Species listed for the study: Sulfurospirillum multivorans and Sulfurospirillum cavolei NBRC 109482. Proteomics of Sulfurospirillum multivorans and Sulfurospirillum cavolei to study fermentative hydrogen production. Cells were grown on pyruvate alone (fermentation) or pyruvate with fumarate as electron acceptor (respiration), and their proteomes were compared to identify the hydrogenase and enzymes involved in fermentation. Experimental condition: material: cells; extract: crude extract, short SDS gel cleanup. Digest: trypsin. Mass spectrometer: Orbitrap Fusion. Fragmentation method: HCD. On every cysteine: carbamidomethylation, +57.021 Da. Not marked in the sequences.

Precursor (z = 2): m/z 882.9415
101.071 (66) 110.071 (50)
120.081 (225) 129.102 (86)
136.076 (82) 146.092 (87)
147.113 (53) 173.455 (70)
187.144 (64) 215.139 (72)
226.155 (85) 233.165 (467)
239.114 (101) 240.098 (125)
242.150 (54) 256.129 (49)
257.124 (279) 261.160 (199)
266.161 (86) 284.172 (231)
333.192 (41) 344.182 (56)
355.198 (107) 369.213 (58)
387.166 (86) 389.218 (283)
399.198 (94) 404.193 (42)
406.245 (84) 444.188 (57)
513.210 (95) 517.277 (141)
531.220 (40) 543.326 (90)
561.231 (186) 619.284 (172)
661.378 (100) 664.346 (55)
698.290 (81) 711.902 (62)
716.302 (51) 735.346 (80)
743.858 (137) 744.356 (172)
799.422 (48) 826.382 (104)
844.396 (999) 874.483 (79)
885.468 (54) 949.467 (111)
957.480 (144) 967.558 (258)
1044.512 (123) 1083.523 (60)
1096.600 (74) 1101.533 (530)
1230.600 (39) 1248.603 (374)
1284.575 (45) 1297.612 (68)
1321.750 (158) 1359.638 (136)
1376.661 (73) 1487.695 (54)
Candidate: FIQQFGSLPQGYDHK, near certain
Molecular formula: C82H117N21O23
Calculated mass: 1763.8631 Da
Precursor mass error: +3.0 ppm
Backbone bonds with an ion: 11 of 14
Fragment annotation:
101.071 (66)[imm(Q)] 110.071 (50)[imm(H)]
120.081 (225)[imm(F)] 129.102 (86)[y(1)-H2O]
136.076 (82)[imm(Y)] 146.092 (87)[?]
147.113 (53)[y(1)] 173.455 (70)[?]
187.144 (64)[?] 215.139 (72)[?]
226.155 (85)[?] 233.165 (467)[a(2)]
239.114 (101)[?] 240.098 (125)[?]
242.150 (54)[internal IQ] 256.129 (49)[?]
257.124 (279)[internal QQ] 261.160 (199)[b(2)]
266.161 (86)[y(2)-H2O] 284.172 (231)[y(2)]
333.192 (41)[?] 344.182 (56)[?]
355.198 (107)[internal GSLP] 369.213 (58)[?]
387.166 (86)[?] 389.218 (283)[b(3)]
399.198 (94)[y(3)] 404.193 (42)[internal QQF]
406.245 (84)[?] 444.188 (57)[?]
513.210 (95)[?] 517.277 (141)[b(4)]
531.220 (40)[?] 543.326 (90)[?]
561.231 (186)[internal PQGYD] 619.284 (172)[y(5)]
661.378 (100)[?] 664.346 (55)[b(5)]
698.290 (81)[internal PQGYDH] 711.902 (62)[?]
716.302 (51)[?] 735.346 (80)[?]
743.858 (137)[y(13)-H2O++] 744.356 (172)[y(13)-NH3++]
799.422 (48)[?] 826.382 (104)[y(7)-H2O]
844.396 (999)[y(7)] 874.483 (79)[?]
885.468 (54)[?] 949.467 (111)[?]
957.480 (144)[y(8)] 967.558 (258)[?]
1044.512 (123)[y(9)] 1083.523 (60)[y(10)-H2O]
1096.600 (74)[?] 1101.533 (530)[y(10)]
1230.600 (39)[y(11)-H2O] 1248.603 (374)[y(11)]
1284.575 (45)[?] 1297.612 (68)[?]
1321.750 (158)[?] 1359.638 (136)[y(12)-NH3]
1376.661 (73)[y(12)] 1487.695 (54)[y(13)-NH3]
Further peaks fit a co-eluting peptide: TLETPKEPIVDASLPR, charge 2, m/z 883.49; its peaks: 215.139 b(2), 344.182 b(3), 543.326 y(5), 799.422 b(7), 967.558 y(9), 1096.600 y(10), 1321.750 y(12)